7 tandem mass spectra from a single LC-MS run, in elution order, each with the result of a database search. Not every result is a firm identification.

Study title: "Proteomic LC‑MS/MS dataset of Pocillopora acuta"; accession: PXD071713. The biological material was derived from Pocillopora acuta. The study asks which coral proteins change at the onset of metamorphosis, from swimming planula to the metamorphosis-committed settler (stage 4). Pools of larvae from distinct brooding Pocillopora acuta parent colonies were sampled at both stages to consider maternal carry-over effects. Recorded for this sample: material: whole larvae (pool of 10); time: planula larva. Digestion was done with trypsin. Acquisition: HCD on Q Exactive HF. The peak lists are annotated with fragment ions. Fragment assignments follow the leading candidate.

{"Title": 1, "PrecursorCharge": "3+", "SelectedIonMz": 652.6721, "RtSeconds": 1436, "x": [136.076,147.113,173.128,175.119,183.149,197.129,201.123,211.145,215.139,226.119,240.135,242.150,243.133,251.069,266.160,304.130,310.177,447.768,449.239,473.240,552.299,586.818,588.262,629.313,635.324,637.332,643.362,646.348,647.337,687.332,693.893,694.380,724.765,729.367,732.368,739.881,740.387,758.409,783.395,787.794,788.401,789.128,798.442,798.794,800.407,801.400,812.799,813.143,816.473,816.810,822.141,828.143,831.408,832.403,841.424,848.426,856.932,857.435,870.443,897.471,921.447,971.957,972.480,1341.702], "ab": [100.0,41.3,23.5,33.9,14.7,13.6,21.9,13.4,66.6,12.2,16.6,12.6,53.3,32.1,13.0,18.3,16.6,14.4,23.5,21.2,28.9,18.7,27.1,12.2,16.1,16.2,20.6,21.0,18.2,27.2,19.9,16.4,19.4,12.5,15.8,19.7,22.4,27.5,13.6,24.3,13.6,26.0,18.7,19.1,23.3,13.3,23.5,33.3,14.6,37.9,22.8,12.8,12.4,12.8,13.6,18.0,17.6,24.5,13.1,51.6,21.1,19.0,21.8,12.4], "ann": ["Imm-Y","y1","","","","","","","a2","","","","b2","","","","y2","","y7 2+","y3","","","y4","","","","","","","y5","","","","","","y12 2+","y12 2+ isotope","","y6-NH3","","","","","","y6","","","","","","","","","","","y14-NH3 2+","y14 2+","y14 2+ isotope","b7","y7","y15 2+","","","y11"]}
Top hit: LEAYHKQTSPLVDYYK isolated at M+1 - 99%
Bonds covered: 12 of 15
Order taken from the database: A3-Y4, K6-Q7, T8-S9

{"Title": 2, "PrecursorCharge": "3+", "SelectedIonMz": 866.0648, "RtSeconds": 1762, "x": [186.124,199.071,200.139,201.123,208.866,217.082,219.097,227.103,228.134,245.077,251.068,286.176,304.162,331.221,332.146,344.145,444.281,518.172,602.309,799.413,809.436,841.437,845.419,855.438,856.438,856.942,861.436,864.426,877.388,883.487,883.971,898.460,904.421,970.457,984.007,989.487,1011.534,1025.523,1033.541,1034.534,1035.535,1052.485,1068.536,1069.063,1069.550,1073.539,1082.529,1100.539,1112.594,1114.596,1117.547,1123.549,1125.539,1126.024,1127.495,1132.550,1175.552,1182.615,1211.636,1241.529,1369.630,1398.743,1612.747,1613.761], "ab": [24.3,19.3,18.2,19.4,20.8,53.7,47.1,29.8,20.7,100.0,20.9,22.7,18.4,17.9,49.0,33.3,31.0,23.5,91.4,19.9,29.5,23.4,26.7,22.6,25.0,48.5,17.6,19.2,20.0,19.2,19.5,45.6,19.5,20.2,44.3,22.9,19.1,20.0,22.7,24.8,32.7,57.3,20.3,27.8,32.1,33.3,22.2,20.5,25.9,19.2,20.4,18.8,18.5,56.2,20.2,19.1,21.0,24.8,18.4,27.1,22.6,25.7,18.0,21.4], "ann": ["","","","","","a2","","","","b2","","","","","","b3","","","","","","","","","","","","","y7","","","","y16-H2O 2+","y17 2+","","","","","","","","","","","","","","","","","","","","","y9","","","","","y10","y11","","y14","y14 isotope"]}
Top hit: DEVFYNNVGSVKNSYSIEEEDR isolated at M+3 - 55%; or DEVFYN[Deamidated]NVGSVKNSYSIEEEDR isolated at M+2 - 20%; or DEVFYNN[Deamidated]VGSVKNSYSIEEEDR isolated at M+2 - 15%

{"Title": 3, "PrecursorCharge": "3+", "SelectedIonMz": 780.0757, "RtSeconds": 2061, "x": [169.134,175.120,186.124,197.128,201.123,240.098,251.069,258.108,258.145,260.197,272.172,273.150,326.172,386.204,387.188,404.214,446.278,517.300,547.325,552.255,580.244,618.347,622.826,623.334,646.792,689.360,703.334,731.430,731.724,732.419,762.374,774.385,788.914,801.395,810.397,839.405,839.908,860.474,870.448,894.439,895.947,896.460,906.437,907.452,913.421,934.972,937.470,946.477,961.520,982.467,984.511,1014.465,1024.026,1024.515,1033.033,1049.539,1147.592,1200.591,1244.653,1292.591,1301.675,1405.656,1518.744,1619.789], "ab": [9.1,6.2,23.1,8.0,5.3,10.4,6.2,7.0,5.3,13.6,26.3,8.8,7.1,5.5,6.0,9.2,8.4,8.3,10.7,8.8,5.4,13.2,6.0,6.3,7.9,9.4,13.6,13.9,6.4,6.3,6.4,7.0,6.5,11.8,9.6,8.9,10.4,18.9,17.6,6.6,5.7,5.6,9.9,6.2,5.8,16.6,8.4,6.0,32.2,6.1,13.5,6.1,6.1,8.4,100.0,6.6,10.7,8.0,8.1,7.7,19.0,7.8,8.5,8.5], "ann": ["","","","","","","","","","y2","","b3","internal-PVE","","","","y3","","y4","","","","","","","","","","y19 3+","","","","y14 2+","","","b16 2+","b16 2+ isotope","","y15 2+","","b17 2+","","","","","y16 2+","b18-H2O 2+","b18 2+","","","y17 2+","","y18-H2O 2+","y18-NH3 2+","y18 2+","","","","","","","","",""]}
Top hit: SGKPVEYSGGRTESEIITWLK isolated at M+1 - 90%
Bonds covered: 10 of 20
Order taken from the database: S1-G2, S8-I16, L20-K21

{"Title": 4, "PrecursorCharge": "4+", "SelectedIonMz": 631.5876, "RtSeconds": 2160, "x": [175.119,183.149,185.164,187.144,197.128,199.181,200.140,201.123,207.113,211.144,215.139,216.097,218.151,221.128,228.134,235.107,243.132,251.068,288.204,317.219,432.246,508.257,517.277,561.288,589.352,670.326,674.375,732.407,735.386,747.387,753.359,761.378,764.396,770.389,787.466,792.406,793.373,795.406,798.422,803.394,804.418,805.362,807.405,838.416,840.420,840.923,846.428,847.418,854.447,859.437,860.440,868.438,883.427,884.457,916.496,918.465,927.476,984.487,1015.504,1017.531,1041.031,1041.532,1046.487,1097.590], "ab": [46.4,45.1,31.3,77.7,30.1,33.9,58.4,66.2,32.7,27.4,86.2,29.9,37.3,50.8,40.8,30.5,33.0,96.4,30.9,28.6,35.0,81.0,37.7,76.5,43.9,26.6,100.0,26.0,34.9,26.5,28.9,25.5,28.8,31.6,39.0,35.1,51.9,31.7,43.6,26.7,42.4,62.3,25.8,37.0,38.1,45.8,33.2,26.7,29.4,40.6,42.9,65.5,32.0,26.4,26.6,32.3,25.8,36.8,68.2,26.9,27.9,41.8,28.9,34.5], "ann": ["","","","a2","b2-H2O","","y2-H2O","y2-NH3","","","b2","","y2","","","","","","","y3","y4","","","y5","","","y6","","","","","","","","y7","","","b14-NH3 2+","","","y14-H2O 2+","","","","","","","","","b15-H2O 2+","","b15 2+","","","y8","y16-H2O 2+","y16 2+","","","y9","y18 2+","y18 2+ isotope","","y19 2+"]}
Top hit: LTNLNLNNHRDVTTEILEDVAK isolated at M+1 - 98%
Bonds covered: 12 of 21
From protein: Tropomodulin (pdam_00003907, A0A3M6U697)
Order taken from the database: L1-T2, N5-L6, N7-T13, A21-K22

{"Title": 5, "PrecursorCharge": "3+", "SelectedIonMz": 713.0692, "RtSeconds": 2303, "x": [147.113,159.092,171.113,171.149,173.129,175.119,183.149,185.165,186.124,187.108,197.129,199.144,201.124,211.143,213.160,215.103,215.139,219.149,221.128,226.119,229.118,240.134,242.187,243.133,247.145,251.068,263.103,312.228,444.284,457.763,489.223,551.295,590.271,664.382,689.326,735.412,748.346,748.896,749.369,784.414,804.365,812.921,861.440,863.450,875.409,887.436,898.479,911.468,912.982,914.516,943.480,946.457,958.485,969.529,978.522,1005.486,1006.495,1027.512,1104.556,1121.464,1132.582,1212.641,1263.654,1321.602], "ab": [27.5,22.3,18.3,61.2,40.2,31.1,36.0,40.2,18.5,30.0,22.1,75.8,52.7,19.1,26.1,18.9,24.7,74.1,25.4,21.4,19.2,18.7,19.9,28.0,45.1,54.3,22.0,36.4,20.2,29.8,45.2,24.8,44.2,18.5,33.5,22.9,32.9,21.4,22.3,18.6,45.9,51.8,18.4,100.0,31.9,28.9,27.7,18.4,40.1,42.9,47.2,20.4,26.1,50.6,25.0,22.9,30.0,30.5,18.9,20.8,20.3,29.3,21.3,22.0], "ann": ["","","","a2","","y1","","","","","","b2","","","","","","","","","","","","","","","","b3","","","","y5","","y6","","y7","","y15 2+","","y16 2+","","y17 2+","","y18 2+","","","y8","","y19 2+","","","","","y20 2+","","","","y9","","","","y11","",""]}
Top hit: VVLVTGAGGGLGKEYALAFASR isolated at M+1 - 99%
Bonds covered: 13 of 21
Order taken from the database: G8-L11, G12-K13, A18-S21

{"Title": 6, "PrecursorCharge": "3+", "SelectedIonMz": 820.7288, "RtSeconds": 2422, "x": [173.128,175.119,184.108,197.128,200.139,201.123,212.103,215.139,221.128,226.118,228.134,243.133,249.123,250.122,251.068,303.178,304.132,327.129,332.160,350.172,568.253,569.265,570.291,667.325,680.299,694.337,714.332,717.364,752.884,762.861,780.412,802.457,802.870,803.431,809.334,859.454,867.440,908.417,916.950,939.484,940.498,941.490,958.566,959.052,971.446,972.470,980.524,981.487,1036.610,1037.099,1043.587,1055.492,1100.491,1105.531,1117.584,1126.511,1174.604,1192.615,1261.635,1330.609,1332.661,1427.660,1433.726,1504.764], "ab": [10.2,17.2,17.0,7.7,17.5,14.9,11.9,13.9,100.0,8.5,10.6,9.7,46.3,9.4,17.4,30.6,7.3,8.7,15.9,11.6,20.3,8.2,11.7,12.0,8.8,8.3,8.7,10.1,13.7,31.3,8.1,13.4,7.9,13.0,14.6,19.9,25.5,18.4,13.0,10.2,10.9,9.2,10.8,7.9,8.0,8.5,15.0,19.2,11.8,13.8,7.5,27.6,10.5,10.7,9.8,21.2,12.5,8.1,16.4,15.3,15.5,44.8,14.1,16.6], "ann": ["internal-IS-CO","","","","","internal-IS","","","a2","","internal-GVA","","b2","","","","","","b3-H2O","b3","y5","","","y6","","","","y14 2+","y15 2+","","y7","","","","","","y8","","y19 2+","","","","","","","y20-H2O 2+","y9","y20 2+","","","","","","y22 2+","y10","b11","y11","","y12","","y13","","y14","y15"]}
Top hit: TFTFEDGGVATASGHISLVGNCFK isolated at M+2 - 90%

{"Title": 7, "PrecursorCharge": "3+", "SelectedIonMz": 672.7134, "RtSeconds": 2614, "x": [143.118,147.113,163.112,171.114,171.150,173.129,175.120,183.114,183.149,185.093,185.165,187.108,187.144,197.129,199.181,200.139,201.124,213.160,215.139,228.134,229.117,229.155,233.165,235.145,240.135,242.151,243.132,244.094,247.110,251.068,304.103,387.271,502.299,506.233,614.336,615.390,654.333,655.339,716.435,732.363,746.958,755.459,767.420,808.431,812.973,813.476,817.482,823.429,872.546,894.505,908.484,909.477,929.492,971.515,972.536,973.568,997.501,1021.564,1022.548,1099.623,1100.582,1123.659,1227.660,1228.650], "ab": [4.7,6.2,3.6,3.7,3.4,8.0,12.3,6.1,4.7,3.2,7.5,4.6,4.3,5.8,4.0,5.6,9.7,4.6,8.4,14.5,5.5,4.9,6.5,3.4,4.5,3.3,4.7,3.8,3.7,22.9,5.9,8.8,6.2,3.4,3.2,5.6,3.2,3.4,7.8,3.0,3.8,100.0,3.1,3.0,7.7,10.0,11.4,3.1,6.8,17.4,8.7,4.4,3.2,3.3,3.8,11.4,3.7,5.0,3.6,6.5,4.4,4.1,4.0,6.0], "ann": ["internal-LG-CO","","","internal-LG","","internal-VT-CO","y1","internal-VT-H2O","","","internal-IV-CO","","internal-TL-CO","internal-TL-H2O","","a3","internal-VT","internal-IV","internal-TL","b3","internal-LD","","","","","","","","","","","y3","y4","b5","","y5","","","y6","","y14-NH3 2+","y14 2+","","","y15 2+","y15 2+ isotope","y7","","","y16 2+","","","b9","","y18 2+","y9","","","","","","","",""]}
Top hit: AGVYDPGRILGVTTLDIVR isolated at M+1 - 99%
Bonds covered: 12 of 18
Order taken from the database: G2-V3, P6-I9, G11-V12, I17-V18